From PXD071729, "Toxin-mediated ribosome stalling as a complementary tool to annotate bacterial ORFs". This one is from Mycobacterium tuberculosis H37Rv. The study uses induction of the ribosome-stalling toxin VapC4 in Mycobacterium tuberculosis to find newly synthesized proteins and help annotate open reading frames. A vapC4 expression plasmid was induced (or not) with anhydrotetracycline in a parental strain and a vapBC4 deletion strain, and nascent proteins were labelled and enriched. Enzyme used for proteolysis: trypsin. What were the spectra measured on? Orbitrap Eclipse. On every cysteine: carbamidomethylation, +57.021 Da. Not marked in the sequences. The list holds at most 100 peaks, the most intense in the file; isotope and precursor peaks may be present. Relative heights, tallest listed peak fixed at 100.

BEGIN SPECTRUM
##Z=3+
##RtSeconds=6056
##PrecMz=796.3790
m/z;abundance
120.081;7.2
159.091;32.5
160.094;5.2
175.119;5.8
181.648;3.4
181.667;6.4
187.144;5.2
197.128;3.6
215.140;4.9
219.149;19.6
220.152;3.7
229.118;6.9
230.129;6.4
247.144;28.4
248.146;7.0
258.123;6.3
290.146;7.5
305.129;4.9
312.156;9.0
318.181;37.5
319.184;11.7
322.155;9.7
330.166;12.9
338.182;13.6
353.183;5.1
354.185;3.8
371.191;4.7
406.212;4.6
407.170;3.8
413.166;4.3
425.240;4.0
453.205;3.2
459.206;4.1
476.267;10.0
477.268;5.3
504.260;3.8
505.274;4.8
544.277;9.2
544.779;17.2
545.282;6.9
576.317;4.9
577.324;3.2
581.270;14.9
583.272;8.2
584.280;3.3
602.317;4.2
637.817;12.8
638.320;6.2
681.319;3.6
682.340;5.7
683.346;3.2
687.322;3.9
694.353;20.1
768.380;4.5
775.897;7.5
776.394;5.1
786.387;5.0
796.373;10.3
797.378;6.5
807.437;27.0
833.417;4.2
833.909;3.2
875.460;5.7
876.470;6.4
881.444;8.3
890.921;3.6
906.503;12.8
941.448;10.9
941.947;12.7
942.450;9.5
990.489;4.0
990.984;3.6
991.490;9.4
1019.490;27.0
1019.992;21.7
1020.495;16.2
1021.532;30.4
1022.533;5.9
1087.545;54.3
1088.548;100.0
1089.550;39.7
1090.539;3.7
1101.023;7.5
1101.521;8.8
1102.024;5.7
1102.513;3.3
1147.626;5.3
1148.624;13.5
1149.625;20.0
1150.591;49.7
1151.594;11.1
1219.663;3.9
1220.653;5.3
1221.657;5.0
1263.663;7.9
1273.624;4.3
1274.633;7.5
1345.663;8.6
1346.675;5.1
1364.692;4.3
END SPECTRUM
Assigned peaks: 175.119 y1; 290.146 y2; 681.319 y5; 881.444 y7; 775.897 y13^2; 833.417 y14^2; 890.921 y15^2; 941.448 y16^2; 1019.490 y18^2; 1101.023 y19^2; 407.170 b3; 687.322 b12-H2O^2; 322.155 a2; 796.373 p^3; 159.091 imm. W; 160.094 imm. W 13C; 776.394 y13^2 13C; 941.947 y16^2 13C; 942.450 y16^2 13C2; 1019.992 y18^2 13C; 1020.495 y18^2 13C2; 1101.521 y19^2 13C; 1102.024 y19^2 13C2
Rank 1: WYGVTDDGRIDLDSLYLDDR
Posterior probability: 99%
Elemental formula: C105H155N27O37
Monoisotopic mass: 2386.1077 Da
Precursor error: +3.1 ppm
Share of listed intensity explained: 21%
Bond coverage: 11 of 19
From protein: Probable cysteine desulfurase (csd, P9WQ69)
Position in protein: 152-171
Probable co-eluting peptide: LDTLEDVLIQDYR [z=2] - 229.118 b2; 330.166 b3; 338.182 y2; 581.270 y4; 694.353 y5; 786.387 b7; 807.437 y6; 906.503 y7; 1021.532 y8; 1263.663 y10